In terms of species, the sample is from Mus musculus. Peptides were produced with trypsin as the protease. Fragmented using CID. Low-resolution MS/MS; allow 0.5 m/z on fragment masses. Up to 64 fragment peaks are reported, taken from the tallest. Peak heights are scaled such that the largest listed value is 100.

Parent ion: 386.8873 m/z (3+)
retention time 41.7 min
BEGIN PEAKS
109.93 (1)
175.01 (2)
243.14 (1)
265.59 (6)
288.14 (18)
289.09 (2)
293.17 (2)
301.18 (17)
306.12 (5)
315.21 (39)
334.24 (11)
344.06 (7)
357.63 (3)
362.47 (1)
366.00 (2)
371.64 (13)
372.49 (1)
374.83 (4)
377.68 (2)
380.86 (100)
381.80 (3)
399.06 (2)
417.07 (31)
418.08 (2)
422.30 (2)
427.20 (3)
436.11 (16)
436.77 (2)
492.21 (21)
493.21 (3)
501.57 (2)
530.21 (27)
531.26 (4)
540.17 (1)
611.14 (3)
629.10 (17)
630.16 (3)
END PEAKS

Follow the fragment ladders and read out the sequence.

The precursor ion (m/z 386.8873, charge 3+) has a neutral mass of 1157.640 Da.

In the y series, reading runs from the C-terminus and begins at water plus a proton (19.018):
y1 175.01: +155.99 = R
y2 288.14: +113.13 = L/I
y3 417.07: +128.93 = E
y4 530.21: +113.14 = L/I
From the last y ion to the intact peptide (MH+): 628.44 = a gap of unknown composition

b series from the N-terminal end, starting value H+ (1.007):
b2 492.21: +491.20 = a gap that could be D + F, or D + M(+15.99), or M + M, or V + Y, after taking off the terminal +229.16
b3 629.10: +136.89 = H

Result: (491.20 Da)HLELR, incomplete where a mass is shown. Leu and Ile weigh the same, so both are written L.

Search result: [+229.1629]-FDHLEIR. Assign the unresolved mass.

[+229.1629]-FD accounts for the 491.20 gap (calc. 491.258).
Its calculated mass is 1157.640 Da, and the precursor gives 1157.640.

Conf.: 98%
Peaks accounted for:
109.93,Imm-H
175.01,y1
265.59,y4++
288.14,y2
315.21,b3++
334.24,y5++
371.64,b4++
380.86,parent-H2O+++
417.07,y3
418.08,y3 isotope
427.20,b5-H2O++
436.11,b5++
492.21,b2
493.21,b2 isotope
530.21,y4
531.26,y4 isotope
611.14,b3-H2O
629.10,b3
630.16,b3 isotope